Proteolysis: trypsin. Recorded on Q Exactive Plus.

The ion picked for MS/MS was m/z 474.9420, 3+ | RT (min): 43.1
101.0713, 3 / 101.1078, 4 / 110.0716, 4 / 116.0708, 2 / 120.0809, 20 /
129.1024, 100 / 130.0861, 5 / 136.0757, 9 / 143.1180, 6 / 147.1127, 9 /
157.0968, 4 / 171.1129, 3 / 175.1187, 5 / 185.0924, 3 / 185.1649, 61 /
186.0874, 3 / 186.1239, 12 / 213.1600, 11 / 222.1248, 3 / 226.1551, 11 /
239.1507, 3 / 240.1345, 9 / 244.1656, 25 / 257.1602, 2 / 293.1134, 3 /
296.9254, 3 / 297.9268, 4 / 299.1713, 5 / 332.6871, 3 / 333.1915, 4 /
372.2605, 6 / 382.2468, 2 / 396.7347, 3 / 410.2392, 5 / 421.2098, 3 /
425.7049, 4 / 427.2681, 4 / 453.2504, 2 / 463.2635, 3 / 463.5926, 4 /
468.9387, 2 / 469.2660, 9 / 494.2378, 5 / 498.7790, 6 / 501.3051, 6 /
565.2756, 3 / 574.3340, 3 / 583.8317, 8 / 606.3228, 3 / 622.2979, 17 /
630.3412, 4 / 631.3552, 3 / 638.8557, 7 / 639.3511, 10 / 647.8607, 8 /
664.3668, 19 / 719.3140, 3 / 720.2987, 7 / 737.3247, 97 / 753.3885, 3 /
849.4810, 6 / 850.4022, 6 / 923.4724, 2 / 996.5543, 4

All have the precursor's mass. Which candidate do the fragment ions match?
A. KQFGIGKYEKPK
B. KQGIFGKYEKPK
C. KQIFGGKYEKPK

Which one? B, KQGIFGKYEKPK. Matched b and y ions: 14 for A, 17 for B and 14 for C.

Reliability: secure, 99%
Ions assigned: y1-H2O = 129.1024, y2 = 244.1656, b2-H2O++ = 120.0809, y5 = 664.3668, y2-H2O = 226.1551, y11-NH3++ = 639.3511, parent-NH3+++ = 469.2660, b2-NH3 = 240.1345, y1 = 147.1127, immonium Y = 136.0757, y10++ = 583.8317, y11++ = 647.8607, b11++ = 638.8557, y8++ = 498.7790, y3 = 372.2605, y7 = 849.4810, y4 = 501.3051, internal-QGI = 299.1713, b4-NH3 = 410.2392, y1-NH3 = 130.0861, y8 = 996.5543, b4 = 427.2681, a1 = 101.1078, internal-FGK = 333.1915, b11-NH3++ = 630.3412, b5 = 574.3340, immonium Q = 101.0713, y6++ = 396.7347, internal-KYE = 421.2098, b6 = 631.3552, b2-H2O = 239.1507, y5++ = 332.6871, parent-H2O+++ = 468.9387, b8-NH3++ = 453.2504, b2 = 257.1602
Further peaks fit a co-eluting peptide: VIDGATMSR (2+, m/z 475.24): y1 = 175.1187, b2 = 213.1600, y4 = 494.2378, y5 = 565.2756, y6 = 622.2979, y7 = 737.3247